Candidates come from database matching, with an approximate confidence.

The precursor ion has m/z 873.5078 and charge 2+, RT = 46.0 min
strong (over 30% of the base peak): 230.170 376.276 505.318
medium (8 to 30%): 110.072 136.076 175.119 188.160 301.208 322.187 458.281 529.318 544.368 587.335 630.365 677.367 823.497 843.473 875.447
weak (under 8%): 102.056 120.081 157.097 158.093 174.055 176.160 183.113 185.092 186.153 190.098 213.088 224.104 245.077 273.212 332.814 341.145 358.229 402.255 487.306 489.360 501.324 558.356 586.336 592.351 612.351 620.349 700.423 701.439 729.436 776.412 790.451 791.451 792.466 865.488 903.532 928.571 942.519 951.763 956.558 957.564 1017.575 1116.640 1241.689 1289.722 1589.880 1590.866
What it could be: {"[TMT6plex]-K[Succinyl]ATVNLLGDEK[TMT6plex]": 0.90}
PTMs: a TMT 6/10/11-plex tag on the N-terminus, succinylation on K1 and a TMT 6/10/11-plex tag on K11
Calculated mass: 1744.9977 Da
Precursor error: +1.9 ppm
Intensity explained: 56%
Bonds covered: 10 of 10
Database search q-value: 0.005
Protein: Receptor expression-enhancing protein (Reep5, G3X8R0)
Position in protein: 176-186
Organism: Mus musculus
Precursor neutral mass: 1745.001 Da
Residues the ladder does not order: none
Peak annotations:
imm. E	102.06
tag ion	230.17
y1	376.28
b1	458.28
y2-H2O	487.31
a2	501.32
y2	505.32
b2	529.32
b3-H2O	612.35
y3	620.35
b3	630.37
y4	677.37
a4	701.44
b4	729.44
y5	790.45
b5	843.47
y6	903.53
a6	928.57
b6	956.56
b6 M+1	957.56
y7	1017.58
y8	1116.64
b9	1241.69

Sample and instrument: Sample from Mus musculus. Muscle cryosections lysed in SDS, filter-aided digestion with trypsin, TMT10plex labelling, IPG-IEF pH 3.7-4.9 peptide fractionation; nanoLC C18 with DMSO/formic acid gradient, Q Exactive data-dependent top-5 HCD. Recorded for this sample: strain: C57BL/6 background; material: tibialis anterior muscle; health: mixed: healthy and Duchenne muscular dystrophy models; time: 80 weeks of age; multiplexed genotypes: wild type, mdx, mdx52 (3 mice each); fraction: IEF fraction 30. Digestion of the proteins employed trypsin. The spectra come from Q Exactive, and fragmentation was by HCD.